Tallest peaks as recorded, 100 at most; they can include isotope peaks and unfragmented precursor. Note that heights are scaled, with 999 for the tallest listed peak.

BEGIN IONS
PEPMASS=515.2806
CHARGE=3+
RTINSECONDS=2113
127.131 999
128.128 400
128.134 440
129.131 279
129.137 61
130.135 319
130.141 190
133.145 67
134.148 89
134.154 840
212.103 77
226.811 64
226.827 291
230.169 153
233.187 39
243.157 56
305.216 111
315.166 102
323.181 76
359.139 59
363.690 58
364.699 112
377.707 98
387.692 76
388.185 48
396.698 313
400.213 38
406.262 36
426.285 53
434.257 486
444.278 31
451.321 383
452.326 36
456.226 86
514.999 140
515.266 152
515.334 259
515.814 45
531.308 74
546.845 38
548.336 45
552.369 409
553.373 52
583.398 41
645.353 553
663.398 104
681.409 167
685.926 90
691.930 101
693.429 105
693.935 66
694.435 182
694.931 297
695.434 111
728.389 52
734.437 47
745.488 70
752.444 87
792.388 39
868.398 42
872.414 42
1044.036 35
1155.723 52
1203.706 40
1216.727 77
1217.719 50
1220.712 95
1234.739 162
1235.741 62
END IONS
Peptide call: [TMTpro]-EPNM[Oxidation]AETK[TMTpro]
Chance of being right: 0.99
Modifications: a TMTpro tag on the N-terminus, oxidation on M4 and a TMTpro tag on K8 | Calculated mass: 1542.8209 Da | Error: -0.6 ppm | Matched intensity: 61% | Bonds covered: 7 of 7 | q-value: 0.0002 | Residues whose order the peaks leave open: none
Ion assignments: 451.321 -> y1, 552.369 -> y2, 681.409 -> y3, 752.444 -> y4, 434.257 -> b1, 531.308 -> b2, 645.353 -> b3, 792.388 -> b4, 663.398 -> y3-H2O, 734.437 -> y4-H2O, 728.389 -> b4-CH4SO, 406.262 -> a1, 212.103 -> internal PN, 359.139 -> internal PNM[Oxidation], 305.216 -> tag ion, 127.131 -> reporter ion, 128.128 -> reporter ion, 128.134 -> reporter ion, 129.131 -> reporter ion, 129.137 -> reporter ion, 130.135 -> reporter ion, 130.141 -> reporter ion, 133.145 -> reporter ion, 134.148 -> reporter ion, 134.154 -> reporter ion, 452.326 -> y1+i, 553.373 -> y2+i

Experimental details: The protease used was trypsin. Instrument of acquisition: Orbitrap Fusion Lumos.